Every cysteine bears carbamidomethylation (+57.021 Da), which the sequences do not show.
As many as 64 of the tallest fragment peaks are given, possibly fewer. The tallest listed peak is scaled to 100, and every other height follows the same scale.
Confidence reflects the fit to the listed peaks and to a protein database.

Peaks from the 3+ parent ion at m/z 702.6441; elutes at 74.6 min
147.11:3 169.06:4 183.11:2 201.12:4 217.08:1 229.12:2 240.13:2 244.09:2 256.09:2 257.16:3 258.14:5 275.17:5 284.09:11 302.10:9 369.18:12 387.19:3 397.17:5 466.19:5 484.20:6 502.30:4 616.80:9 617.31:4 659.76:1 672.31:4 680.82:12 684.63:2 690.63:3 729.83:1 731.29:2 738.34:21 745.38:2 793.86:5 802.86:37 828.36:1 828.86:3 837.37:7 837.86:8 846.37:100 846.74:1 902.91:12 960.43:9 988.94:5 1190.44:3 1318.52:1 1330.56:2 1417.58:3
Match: EGDLSEDQSRDEQDQVQK
Conf.: very high, 99%
Precursor mass error: -1.9 ppm
Peaks accounted for: y14^2 at 846.37, y13^2 at 802.86, y12^2 at 738.34, y15^2 at 902.91, y11^2 at 680.82, b3-18 at 284.09, b3 at 302.10, y16^2 at 960.43, y10^2 at 616.80, y14-17^2 at 837.86, y14-18^2 at 837.37, b5-18 at 484.20, y17^2 at 988.94, y2 at 275.17, y13-18^2 at 793.86, y2-17 at 258.14, b4-18 at 397.17, y4 at 502.30, internal LS at 201.12, y11-17^2 at 672.31, b2-18 at 169.06, y1 at 147.11, y2-18 at 257.16, internal LS-18 at 183.11, internal DQ at 244.09, internal DL at 229.12, y6 at 745.38, internal SE at 217.08, y12-17^2 at 729.83

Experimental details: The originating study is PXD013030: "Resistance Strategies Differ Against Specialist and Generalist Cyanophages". Enzyme: trypsin. Mass spectrometer: Q Exactive. Fragmentation method: HCD.